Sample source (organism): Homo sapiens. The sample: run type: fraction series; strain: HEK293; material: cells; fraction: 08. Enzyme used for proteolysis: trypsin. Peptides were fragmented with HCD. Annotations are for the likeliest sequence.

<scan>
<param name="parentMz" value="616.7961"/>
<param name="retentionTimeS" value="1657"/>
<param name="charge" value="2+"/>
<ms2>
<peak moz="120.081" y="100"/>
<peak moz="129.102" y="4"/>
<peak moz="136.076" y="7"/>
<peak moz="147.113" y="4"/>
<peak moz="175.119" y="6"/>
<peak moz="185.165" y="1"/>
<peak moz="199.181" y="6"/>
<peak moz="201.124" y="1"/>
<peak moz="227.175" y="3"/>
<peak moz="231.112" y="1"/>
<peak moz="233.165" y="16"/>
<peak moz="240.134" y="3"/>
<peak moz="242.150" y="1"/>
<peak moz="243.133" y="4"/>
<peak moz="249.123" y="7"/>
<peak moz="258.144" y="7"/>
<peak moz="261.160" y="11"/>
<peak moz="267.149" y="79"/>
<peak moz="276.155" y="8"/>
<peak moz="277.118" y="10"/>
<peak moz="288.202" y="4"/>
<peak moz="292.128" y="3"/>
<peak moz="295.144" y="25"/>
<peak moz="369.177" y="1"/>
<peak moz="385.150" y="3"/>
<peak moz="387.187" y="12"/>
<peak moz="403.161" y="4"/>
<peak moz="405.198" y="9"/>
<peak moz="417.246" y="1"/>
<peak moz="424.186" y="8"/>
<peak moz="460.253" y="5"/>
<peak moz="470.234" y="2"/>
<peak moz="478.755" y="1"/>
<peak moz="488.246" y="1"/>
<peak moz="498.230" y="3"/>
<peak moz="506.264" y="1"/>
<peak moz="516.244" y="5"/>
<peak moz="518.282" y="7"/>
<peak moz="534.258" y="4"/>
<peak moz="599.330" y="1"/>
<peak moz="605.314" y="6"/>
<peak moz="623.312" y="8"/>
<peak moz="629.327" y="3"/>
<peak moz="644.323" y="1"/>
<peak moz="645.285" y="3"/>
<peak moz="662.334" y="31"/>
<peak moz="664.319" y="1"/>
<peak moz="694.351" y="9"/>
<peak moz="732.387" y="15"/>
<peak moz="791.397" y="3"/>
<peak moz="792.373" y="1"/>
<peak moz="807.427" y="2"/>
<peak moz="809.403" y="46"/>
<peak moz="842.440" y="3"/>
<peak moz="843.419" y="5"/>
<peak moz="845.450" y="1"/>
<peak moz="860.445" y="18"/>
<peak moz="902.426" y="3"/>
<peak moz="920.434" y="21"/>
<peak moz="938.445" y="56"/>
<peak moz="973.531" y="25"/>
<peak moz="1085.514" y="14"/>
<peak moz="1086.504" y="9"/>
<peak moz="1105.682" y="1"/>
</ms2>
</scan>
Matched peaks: 147.11 (y1 +K), 276.16 (y2 +Q[+0.9840]), 405.20 (y3 +E), 518.28 (y4 +L), 605.31 (y5 +S), 662.33 (y6 +G), 809.40 (y7 +F), 938.45 (y8 +E), 1085.51 (y9 +F), 295.14 (b2 +FF), 424.19 (b3 +E), 129.10 (y1-H2O), 258.14 (y2-H2O), 387.19 (y3-H2O), 644.32 (y6-H2O), 791.40 (y7-H2O), 792.37 (y7-NH3), 920.43 (y8-H2O), 534.26 (y9-H2O^2+), 267.15 (a2), 201.12 (internal-SL), 243.13 (internal-LE), 249.12 (internal-FE-CO), 277.12 (internal-FE), 292.13 (internal-FGS), 120.08 (imm(F))
ID: FFEFGSLEQ[+0.9840]K [99%]
Modified residues: deamidation on Q9
Error: +1.2 ppm
Observed mass: 1231.578 Da
Order not fixed by the main ion series: none